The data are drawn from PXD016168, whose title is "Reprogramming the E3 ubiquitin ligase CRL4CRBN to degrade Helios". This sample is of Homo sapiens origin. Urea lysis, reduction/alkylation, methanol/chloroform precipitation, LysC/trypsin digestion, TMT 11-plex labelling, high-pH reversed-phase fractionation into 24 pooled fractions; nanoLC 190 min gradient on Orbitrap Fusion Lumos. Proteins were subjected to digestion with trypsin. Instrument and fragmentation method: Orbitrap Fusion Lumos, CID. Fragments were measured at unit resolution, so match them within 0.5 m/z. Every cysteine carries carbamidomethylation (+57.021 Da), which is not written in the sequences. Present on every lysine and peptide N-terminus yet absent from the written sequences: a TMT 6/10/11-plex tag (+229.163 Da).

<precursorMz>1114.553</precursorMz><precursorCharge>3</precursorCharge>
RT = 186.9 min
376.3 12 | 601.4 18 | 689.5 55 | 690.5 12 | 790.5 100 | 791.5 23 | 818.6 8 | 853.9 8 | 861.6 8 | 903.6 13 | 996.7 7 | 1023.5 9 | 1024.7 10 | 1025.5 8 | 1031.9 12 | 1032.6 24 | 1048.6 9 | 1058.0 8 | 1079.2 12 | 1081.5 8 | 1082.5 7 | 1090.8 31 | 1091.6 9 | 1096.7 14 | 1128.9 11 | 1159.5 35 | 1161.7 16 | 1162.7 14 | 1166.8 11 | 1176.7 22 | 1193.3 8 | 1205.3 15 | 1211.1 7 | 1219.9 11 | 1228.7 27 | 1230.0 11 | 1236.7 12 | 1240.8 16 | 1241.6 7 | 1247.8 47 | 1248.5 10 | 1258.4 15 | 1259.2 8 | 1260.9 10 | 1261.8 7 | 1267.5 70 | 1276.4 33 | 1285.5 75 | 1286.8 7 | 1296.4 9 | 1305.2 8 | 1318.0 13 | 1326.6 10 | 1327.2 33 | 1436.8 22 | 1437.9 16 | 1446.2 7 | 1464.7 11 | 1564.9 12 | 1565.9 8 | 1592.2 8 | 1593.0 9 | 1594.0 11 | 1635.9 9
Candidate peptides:
1. ICEEETGSTSIQAADSTAVN[Deamidated]GSITPTDK (leaning, 70%)
2. other (doubtful, 30%)
Neutral mass: 3340.637 Da
Marked peaks:
  376.3 y_1
  689.5 y_4
  790.5 y_5
  903.6 y_6
  1162.7 y_9
  818.6 y_14^2
  1048.6 b_7
  1236.7 b_9
  1436.8 b_11
  1564.9 b_12
  1090.8 b_19^2
  1276.4 b_23^2
  1327.2 b_24^2
  996.7 b_17-18^2
  1081.5 b_19-18^2
  1211.1 b_22-18^2
  1267.5 b_23-18^2
  853.9 y_15^2 or b_14^2
  1635.9 y_14 or b_13
  690.5 y_4 isotope
  791.5 y_5 isotope
  1437.9 b_11 isotope
  1565.9 b_12 isotope